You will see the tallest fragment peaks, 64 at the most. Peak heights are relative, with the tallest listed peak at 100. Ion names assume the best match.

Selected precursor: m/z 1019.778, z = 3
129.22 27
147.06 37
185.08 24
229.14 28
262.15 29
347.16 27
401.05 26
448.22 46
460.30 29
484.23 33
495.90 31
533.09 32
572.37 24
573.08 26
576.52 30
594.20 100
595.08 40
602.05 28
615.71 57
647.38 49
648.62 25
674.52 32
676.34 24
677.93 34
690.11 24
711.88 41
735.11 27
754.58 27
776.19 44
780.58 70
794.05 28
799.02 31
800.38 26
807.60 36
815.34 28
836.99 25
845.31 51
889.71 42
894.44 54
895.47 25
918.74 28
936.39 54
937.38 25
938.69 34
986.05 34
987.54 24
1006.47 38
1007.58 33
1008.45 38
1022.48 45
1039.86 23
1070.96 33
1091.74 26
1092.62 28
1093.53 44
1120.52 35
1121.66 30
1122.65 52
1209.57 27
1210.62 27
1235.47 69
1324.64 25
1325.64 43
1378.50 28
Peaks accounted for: y1-H2O 129.22 | y1 147.06 | y2 262.15 | y6²⁺ 347.16 | y5 594.20 | y5+i 595.08 | b5 647.38 | y6-NH3 676.34 | b6 776.19 | y7 780.58 | y9 894.44 | y9+i 895.47 | b7 936.39 | b7+i 937.38 | y10 1008.45 | a9 1092.62 | b9 1120.52 | b9+i 1121.66 | y11 1122.65 | y12 1209.57 | b10 1235.47 | y13 1324.64
Candidate: IFRDDEC[+57.0215]LADNNNGVDSNNGGSVTC[+57.0215]ADK 0.99
Formula: C120H189N39O51S2; Theoretical neutral mass: 3056.2836 Da; Explained intensity: 40%; Cleavages seen: 15 of 27; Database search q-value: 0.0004; Source protein: Inositol hexakisphosphate kinase 1 (KCS1, Q12494)

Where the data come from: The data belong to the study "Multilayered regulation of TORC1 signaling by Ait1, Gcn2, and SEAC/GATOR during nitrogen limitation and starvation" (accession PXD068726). Biological source: Saccharomyces cerevisiae. Digestion enzyme: trypsin. The mass spectrometer used for acquisition was Orbitrap Fusion Lumos. MS2 resolution: low (0.5 m/z tolerance).